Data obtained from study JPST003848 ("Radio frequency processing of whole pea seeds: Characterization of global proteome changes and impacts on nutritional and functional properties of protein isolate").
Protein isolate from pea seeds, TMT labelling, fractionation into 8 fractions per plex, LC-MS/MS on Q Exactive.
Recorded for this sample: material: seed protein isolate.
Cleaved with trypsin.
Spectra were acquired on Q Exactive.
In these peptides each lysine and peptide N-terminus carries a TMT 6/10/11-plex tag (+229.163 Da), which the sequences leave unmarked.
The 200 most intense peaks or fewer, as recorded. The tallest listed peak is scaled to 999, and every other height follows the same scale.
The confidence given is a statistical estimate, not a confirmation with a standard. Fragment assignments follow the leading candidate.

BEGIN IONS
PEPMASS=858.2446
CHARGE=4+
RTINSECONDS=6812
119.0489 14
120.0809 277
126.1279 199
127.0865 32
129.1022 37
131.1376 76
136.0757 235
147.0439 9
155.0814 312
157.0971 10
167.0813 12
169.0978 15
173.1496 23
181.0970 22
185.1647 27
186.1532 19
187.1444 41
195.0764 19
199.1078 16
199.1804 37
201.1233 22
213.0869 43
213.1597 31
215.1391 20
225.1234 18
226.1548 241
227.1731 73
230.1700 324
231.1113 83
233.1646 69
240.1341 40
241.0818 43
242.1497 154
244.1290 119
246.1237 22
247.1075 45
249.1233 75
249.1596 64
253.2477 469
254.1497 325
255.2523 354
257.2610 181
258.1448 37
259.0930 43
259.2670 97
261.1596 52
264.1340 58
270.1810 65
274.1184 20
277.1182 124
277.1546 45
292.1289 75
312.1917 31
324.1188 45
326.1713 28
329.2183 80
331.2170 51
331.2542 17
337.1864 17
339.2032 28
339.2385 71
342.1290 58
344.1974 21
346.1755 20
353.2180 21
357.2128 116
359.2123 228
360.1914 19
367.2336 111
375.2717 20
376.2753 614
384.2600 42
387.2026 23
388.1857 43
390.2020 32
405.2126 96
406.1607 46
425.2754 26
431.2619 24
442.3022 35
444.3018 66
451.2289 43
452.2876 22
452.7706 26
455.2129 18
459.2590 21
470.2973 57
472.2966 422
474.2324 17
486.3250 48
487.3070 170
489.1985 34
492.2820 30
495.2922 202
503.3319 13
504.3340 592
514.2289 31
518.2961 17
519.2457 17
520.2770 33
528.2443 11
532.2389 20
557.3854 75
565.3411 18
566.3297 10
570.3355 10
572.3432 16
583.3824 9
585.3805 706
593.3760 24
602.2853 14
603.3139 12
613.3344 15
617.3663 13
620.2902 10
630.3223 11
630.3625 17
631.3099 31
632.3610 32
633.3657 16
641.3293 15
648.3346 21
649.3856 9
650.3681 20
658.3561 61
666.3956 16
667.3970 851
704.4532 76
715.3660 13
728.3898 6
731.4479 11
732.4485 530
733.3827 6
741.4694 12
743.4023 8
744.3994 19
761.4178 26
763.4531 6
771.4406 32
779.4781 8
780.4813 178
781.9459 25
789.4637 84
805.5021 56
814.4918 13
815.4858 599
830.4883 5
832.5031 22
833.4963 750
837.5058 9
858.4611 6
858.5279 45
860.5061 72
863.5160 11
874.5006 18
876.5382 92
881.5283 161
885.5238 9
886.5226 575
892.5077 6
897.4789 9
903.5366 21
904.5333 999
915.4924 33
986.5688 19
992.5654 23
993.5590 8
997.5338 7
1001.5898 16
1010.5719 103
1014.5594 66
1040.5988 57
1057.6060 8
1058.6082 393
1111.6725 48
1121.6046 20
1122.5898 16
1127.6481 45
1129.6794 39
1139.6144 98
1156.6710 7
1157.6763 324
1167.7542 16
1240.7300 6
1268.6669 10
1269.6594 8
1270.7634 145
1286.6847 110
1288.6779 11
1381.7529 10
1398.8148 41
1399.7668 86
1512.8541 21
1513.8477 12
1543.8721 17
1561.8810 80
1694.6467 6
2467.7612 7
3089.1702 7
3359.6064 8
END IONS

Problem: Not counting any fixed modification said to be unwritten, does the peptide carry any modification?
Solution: No, none to report.

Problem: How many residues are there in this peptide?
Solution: The peptide has 26 residues.

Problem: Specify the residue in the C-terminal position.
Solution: Lysine, symbol K.

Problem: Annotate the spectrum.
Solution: 376.2753 = y1, 504.3340 = y2, 667.3970 = y3, 780.4813 = y4, 881.5283 = y5, 1010.5719 = y6, 1139.6144 = y7, 1286.6847 = y8, 1399.7668 = y9, 1512.8541 = y10, 359.2123 = b1, 472.2966 = b2, 585.3805 = b3, 732.4485 = b4, 833.4963 = b5, 904.5333 = b6, 1001.5898 = b7, 1058.6082 = b8, 1157.6763 = b9, 1270.7634 = b10, 1398.8148 = b11, 1561.8810 = b12, 486.3250 = y2-H2O, 487.3070 = y2-NH3, 649.3856 = y3-H2O, 650.3681 = y3-NH3, 763.4531 = y4-NH3, 863.5160 = y5-H2O, 992.5654 = y6-H2O, 1121.6046 = y7-H2O, 1122.5898 = y7-NH3, 1268.6669 = y8-H2O, 1381.7529 = y9-H2O, 815.4858 = b5-H2O, 886.5226 = b6-H2O, 1040.5988 = b8-H2O, 1543.8721 = b12-H2O, 331.2170 = a1, 444.3018 = a2, 557.3854 = a3, 704.4532 = a4, 805.5021 = a5, 876.5382 = a6, 1129.6794 = a9, 127.0865 = int(PG-CO), 129.1022 = int(GV-CO), 155.0814 = int(PG), 157.0971 = int(GV), 169.0978 = int(AP), 185.1647 = int(VL-CO), 187.1444 = int(TL-CO), 199.1804 = int(LL-CO), 201.1233 = int(LS), 213.1597 = int(VL), 215.1391 = int(TL), 227.1731 = int(LL), 231.1113 = int(FT-H2O), 233.1646 = int(LF-CO), 240.1341 = int(LSG-H2O), 241.0818 = int(EE-H2O), 242.1497 = int(LQ), 244.1290 = int(SGV), 249.1233 = int(FT), 249.1596 = int(YL-CO), 254.1497 = int(PGV), 258.1448 = int(LSG), 259.0930 = int(EE), 261.1596 = int(LF), 264.1340 = int(QY-CO), 270.1810 = int(GVL), 277.1182 = int(FE), 277.1546 = int(YL), 292.1289 = int(QY), 357.2128 = int(LSGV), 367.2336 = int(PGVL), 390.2020 = int(LFE), 405.2126 = int(LQY), 406.1607 = int(FEE), 495.2922 = int(PGVLQ), 518.2961 = int(LQYL), 519.2457 = int(LFEE), 658.3561 = int(PGVLQY), 120.0809 = immonium F, 136.0757 = immonium Y, 230.1700 = whole tag, 126.1279 = reporter ion, 131.1376 = reporter ion, 1269.6594 = y8-H2O iso1, 1513.8477 = y10 iso1

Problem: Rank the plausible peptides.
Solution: ELLFTAPGVLQYLSGVILFEETLYQK
Conf.: 0.99

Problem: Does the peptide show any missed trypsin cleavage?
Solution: Missed sites: 0.